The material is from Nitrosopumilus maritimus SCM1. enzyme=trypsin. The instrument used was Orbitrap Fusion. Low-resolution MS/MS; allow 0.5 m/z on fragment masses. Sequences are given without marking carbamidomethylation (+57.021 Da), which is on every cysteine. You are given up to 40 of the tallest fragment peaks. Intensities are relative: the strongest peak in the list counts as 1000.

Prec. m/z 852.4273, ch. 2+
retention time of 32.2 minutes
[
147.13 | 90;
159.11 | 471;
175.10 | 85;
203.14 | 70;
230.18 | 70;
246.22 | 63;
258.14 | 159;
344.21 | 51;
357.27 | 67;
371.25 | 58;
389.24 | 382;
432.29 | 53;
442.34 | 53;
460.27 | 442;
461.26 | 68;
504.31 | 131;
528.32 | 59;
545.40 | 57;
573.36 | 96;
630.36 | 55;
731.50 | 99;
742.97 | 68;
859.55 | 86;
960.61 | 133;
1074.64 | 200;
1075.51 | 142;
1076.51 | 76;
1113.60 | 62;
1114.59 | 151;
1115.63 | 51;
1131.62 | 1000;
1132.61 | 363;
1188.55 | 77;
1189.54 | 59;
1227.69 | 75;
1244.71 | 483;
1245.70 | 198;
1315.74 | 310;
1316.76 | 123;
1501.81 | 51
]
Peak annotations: 147.13: y1, 159.11: W immonium, 175.10: a2, 203.14: b2, 246.22: y2, 357.27: y3-H2O, 371.25: b3-H2O, 389.24: b3, 432.29: a4, 442.34: b4-H2O, 460.27: b4, 461.26: b4+i, 504.31: y4, 545.40: a5, 573.36: b5, 630.36: b6, 731.50: y6, 859.55: y7, 960.61: y8, 1074.64: y9, 1075.51: y9+i, 1113.60: y10-H2O, 1114.59: y10-NH3, 1115.63: y10-NH3+i, 1131.62: y10, 1132.61: y10+i, 1227.69: y11-NH3, 1244.71: y11, 1245.70: y11+i, 1315.74: y12, 1316.76: y12+i, 1501.81: y13
Candidate sequences:
1. AMWALGNTQNIEEVK (confidence 99%)
Monoisotopic mass: 1702.8349 Da
Precursor mass error: +3.0 ppm
Intensity explained: 90%
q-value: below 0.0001
Observed mass: 1702.840 Da
Order not shown by the fragments: A1-M2, N10-I11